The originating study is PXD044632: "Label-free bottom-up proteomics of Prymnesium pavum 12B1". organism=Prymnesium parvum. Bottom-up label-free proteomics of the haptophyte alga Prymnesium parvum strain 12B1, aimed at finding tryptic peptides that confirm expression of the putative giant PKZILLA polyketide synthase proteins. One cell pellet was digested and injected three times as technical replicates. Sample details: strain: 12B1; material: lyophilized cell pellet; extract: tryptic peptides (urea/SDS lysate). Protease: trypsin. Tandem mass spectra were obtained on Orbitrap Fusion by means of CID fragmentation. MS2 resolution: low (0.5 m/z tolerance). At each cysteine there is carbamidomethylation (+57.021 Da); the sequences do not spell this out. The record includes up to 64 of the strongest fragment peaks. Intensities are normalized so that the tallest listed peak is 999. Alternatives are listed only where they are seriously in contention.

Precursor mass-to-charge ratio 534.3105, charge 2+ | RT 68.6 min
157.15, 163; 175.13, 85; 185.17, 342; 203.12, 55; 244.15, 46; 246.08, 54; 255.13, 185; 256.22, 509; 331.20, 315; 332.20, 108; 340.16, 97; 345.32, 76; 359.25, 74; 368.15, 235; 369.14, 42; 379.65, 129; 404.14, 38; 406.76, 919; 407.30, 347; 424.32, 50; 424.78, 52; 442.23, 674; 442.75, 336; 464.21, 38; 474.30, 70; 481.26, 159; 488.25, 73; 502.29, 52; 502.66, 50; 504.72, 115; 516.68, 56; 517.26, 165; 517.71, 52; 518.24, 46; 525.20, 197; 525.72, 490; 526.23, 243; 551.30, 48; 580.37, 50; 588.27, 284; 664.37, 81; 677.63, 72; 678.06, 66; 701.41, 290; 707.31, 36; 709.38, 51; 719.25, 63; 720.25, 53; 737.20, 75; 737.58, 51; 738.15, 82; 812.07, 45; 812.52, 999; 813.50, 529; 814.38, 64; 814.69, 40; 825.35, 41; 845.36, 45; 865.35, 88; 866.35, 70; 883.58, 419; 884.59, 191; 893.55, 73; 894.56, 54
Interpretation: ALAPNLEIAR
Estimated probability: 99%
Close rivals: nothing close
PTMs: none
Precursor mass error: -6.6 ppm
Backbone bonds with an ion: 6 of 9
Protein's organism: Prymnesium parvum
Residues the ladder does not order: A1-L2, P4-L6
What each peak is:
157.15, 163 a2 or y1-H2O; 175.13, 85 y1; 185.17, 342 b2; 203.12, 55 n/a; 244.15, 46 n/a; 246.08, 54 y2; 255.13, 185 n/a; 256.22, 509 b3; 331.20, 315 n/a; 332.20, 108 n/a; 340.16, 97 n/a; 345.32, 76 n/a; 359.25, 74 y3; 368.15, 235 n/a; 369.14, 42 n/a; 379.65, 129 n/a; 404.14, 38 n/a; 406.76, 919 y7++; 407.30, 347 n/a; 424.32, 50 n/a; 424.78, 52 n/a; 442.23, 674 y8++; 442.75, 336 n/a; 464.21, 38 n/a; 474.30, 70 n/a; 481.26, 159 n/a; 488.25, 73 y4; 502.29, 52 n/a; 502.66, 50 n/a; 504.72, 115 n/a; 516.68, 56 n/a; 517.26, 165 n/a; 517.71, 52 n/a; 518.24, 46 n/a; 525.20, 197 n/a; 525.72, 490 prec-H2O++; 526.23, 243 prec-NH3++; 551.30, 48 n/a; 580.37, 50 b6; 588.27, 284 n/a; 664.37, 81 n/a; 677.63, 72 n/a; 678.06, 66 n/a; 701.41, 290 n/a; 707.31, 36 n/a; 709.38, 51 b7; 719.25, 63 n/a; 720.25, 53 n/a; 737.20, 75 n/a; 737.58, 51 n/a; 738.15, 82 n/a; 812.07, 45 n/a; 812.52, 999 y7; 813.50, 529 y7 iso1; 814.38, 64 n/a; 814.69, 40 n/a; 825.35, 41 n/a; 845.36, 45 n/a; 865.35, 88 n/a; 866.35, 70 n/a; 883.58, 419 y8; 884.59, 191 y8 iso1; 893.55, 73 b9; 894.56, 54 b9 iso1